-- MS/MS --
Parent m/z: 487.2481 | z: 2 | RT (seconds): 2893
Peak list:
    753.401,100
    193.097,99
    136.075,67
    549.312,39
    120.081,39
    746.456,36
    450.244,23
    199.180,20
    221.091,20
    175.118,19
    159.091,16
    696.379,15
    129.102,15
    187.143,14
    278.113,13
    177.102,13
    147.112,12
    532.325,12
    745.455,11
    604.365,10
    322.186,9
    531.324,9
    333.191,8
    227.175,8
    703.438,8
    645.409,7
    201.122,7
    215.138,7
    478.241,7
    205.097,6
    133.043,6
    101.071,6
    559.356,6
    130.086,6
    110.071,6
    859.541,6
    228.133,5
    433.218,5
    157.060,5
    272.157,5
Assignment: GYGFVQFR [0.99]
PTMs: none
Formula: C47H64N12O11
Calculated monoisotopic mass: 972.4818 Da
Bonds covered: 6 of 7
Measured neutral mass: 972.482 Da
Residues the ladder does not order: G1-Y2
Peak assignments:
ion	m/z
y1	175.118
y2	322.186
y3	450.244
y4	549.312
y5	696.379
y6	753.401
b2	221.091
b3	278.113
y3-17	433.218
a2	193.097
prec-18^2+	478.241
GF-28 internal	177.102
GF internal	205.097
VQ internal	228.133
imm. Q	101.071
imm. F	120.081
imm. Y	136.075

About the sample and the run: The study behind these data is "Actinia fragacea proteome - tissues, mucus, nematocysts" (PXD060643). Sample from Actinia fragacea. Conditions of this sample: material: nematocysts; extract: SDT buffer protein extract, trypsin digest. Digested with trypsin. Instrument for these spectra: Q Exactive HF.